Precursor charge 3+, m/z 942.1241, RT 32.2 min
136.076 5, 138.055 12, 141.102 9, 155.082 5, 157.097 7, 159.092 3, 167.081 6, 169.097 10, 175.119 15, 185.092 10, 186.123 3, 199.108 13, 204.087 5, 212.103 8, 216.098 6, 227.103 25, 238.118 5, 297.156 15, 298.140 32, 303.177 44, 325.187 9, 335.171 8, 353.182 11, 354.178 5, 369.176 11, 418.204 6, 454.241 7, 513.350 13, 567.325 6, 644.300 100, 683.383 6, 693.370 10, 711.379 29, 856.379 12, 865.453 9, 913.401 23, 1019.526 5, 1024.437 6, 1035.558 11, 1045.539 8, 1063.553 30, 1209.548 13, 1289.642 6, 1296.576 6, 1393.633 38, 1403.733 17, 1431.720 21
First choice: RPAELGSPGPTPEAAPSPAQGPDPEDGAR
Assignment confidence: 99%
Also possible: none found
PTMs: none
Intensity explained: 87%
Bond coverage: 15 of 28
Annotated peaks: internal PA-CO = 141.102 | internal PG = 155.082 | internal SP-CO = 157.097 | internal SP-H2O = 167.081 | internal PA = 169.097 | y1 = 175.119 | internal SP = 185.092 | internal PT = 199.108 | internal PE = 227.103 | internal PAQ = 297.156 | internal PAE = 298.140 | y3 = 303.177 | internal PGPT = 353.182 | internal PAQG = 354.178 | internal PEAA = 369.176 | y4 = 418.204 | b4 = 454.241 | b5 = 567.325 | y6 = 644.300 | a7 = 683.383 | b7-H2O = 693.370 | b7 = 711.379 | y8 = 856.379 | b9 = 865.453 | y9 = 913.401 | y10-NH3 = 1024.437 | a11 = 1035.558 | b11-H2O = 1045.539 | b11 = 1063.553 | y12 = 1209.548 | b13 = 1289.642 | y13 = 1296.576 | y14 = 1393.633 | a15 = 1403.733 | b15 = 1431.720

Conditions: This one is from Equus caballus. Synovial fluid treated with hyaluronidase, low-abundance proteins enriched with ProteoMiner beads, on-bead trypsin digestion with RapiGest; nano-LC C18 2 h gradient, Q Exactive HF positive DDA top12 HCD; Progenesis QI label-free quantification. Sample details: material: synovial fluid; health: healthy; collection: post mortem, abattoir; extract: ProteoMiner low-abundance protein enrichment, on-bead tryptic digest. Protein digestion was performed with trypsin.